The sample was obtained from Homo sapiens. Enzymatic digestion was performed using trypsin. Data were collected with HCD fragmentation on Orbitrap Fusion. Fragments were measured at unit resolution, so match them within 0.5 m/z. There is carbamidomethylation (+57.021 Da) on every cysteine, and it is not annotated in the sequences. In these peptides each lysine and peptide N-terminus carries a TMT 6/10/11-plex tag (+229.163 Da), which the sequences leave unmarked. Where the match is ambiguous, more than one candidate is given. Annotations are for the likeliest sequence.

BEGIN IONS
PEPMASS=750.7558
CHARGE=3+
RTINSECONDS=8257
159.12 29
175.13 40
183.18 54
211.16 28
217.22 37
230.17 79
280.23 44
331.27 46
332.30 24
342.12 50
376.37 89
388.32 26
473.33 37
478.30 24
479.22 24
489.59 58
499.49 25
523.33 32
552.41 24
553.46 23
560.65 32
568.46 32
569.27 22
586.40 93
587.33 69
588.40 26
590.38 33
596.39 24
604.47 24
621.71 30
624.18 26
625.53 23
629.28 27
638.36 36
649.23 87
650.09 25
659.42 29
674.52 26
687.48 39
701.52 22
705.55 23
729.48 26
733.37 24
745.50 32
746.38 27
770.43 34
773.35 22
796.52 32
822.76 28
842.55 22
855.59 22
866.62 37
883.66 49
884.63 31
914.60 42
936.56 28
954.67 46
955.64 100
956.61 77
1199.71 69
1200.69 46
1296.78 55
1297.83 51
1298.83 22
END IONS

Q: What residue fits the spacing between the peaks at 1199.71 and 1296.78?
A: The gap amounts to 97.07; the matching residue is proline (P) at residue mass 97.05.

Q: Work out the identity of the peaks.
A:
mz,ion
955.64,y8
586.40,b4
649.23,y11(2+)
956.61,y8 isotope
1199.71,y10
1296.78,y11
1297.83,y11 isotope
883.66,b7
1200.69,y10 isotope
331.27,b1
954.67,b8
175.13,y1
745.50,y6
796.52,b6
884.63,b7 isotope
159.12,immonium W
936.56,b8-H2O or b17-H2O(2+)
499.49,b3
855.59,a7

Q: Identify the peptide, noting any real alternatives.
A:
- TPASPLSAPPFPLSLPSWR (prob. 99%)

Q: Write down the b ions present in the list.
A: b1, b3, b4, b6, b7 and b8.

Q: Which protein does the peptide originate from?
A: Zinc finger CCCH domain-containing protein 3 (ZC3H3, Q8IXZ2), residues 546 to 564.